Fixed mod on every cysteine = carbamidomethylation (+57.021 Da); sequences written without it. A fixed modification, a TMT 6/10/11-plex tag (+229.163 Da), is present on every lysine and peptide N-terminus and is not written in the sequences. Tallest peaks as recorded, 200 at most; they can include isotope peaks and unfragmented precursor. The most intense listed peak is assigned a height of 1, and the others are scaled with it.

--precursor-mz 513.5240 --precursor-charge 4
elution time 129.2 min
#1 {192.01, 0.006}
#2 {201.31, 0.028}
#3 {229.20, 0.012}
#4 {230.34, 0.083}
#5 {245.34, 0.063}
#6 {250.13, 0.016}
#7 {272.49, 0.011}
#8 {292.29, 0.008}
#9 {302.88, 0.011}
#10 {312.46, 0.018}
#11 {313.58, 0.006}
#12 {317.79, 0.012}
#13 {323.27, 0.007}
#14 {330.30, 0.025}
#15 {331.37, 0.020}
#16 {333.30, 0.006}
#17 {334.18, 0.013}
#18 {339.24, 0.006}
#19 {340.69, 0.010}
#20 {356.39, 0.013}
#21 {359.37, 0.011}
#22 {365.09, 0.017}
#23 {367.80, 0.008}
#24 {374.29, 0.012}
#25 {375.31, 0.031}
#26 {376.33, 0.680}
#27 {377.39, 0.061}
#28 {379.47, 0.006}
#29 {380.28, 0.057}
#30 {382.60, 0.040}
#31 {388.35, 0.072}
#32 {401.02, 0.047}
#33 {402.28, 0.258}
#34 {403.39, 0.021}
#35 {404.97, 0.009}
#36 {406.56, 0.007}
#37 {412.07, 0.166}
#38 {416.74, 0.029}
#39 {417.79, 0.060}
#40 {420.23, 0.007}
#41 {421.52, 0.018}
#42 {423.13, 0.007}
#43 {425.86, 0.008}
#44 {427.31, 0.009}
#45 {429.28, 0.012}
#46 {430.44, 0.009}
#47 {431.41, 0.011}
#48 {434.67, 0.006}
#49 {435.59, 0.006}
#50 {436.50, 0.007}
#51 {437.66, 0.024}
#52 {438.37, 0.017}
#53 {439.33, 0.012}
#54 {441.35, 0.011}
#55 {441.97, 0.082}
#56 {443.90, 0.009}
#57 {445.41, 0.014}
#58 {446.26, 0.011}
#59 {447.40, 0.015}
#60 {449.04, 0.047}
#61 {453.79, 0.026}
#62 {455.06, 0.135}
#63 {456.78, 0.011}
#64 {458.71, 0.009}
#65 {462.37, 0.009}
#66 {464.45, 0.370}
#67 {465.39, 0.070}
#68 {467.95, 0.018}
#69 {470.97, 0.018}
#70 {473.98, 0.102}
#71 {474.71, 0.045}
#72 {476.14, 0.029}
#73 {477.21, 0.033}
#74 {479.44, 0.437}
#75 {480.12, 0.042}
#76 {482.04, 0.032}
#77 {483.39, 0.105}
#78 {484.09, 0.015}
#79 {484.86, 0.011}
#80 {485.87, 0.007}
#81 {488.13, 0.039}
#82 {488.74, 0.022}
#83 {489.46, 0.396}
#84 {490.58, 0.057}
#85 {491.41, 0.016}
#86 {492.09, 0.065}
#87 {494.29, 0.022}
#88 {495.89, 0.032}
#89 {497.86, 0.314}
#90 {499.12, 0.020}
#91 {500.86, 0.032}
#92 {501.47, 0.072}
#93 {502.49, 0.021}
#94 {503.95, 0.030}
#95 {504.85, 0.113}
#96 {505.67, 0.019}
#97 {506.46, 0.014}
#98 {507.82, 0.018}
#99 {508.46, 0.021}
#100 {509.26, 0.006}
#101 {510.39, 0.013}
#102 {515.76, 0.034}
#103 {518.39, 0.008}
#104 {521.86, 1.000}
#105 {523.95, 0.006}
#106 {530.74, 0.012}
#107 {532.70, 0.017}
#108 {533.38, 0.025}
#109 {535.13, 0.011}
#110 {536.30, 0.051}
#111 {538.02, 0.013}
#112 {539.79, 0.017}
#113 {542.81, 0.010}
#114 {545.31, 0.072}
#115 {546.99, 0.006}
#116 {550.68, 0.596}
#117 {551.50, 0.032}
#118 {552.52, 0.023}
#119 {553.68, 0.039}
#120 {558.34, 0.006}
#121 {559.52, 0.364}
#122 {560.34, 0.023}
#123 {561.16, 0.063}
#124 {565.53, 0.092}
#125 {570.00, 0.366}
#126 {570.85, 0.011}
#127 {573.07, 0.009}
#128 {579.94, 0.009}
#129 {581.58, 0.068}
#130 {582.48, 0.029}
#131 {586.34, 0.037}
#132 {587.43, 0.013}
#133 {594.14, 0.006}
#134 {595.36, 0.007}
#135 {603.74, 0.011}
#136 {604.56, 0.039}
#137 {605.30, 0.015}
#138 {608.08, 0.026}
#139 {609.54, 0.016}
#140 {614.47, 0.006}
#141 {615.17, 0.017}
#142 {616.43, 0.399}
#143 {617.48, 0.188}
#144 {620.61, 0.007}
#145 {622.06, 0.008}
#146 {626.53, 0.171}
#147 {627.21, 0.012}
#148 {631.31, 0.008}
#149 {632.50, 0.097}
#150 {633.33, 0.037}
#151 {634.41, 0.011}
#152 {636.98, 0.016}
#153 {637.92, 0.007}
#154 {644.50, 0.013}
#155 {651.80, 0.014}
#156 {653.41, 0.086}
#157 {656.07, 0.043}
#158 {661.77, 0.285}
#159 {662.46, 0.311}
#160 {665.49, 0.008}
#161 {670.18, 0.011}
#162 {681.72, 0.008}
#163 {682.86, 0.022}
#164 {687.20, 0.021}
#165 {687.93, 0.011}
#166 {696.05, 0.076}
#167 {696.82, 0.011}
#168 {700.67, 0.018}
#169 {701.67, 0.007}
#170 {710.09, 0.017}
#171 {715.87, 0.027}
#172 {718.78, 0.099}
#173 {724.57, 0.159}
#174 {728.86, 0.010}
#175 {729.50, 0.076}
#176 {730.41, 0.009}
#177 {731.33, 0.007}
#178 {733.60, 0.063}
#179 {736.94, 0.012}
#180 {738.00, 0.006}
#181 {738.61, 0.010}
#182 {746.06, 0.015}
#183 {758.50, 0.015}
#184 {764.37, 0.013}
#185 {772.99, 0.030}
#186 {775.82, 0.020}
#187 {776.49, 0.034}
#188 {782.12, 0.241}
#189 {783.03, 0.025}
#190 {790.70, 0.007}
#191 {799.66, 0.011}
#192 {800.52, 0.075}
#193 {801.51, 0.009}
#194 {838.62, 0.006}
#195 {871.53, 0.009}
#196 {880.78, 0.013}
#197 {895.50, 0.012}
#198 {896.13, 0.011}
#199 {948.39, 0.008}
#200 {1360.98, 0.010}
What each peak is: y1 376.33 | y2 489.46 | y3 604.56 | y6²⁺ 464.45 | y8²⁺ 570.00 | y9²⁺ 626.53 | y10²⁺ 661.77 | y11²⁺ 718.78 | b2 402.28 | b3 501.47 | b4 616.43 | b5 729.50 | b6 800.52 | b11²⁺ 696.05 | b12²⁺ 724.57 | b13²⁺ 782.12 | b3-H2O 483.39 | b13-H2O²⁺ 772.99 | y1 M+1 377.39 | b2 M+1 403.39 | y2 M+1 490.58 | b3 M+1 502.49 | b4 M+1 617.48 | b5 M+1 730.41 | b6 M+1 801.51
Peptide call: GDVDLALPNVEGDLK + a calcium ion in place of two protons (+37.947 Da) (site open) [fairly high, 90%]
Protein: AHNAK nucleoprotein (Ahnak, E9Q616) | Protein positions: 4253-4267 | Protein's organism: Mus musculus | Neutral mass: 2050.067 Da

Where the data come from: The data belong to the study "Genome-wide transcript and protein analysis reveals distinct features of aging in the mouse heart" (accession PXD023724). Sample organism: Mus musculus. Experimental condition: strain: Diversity Outbred; material: heart; mixed in run: 10 mice of ages 6, 12 and 18 months, both sexes. Digest: trypsin. Fragmentation was carried out by CID, with Orbitrap Fusion as the instrument. MS2 resolution: low (0.5 m/z tolerance).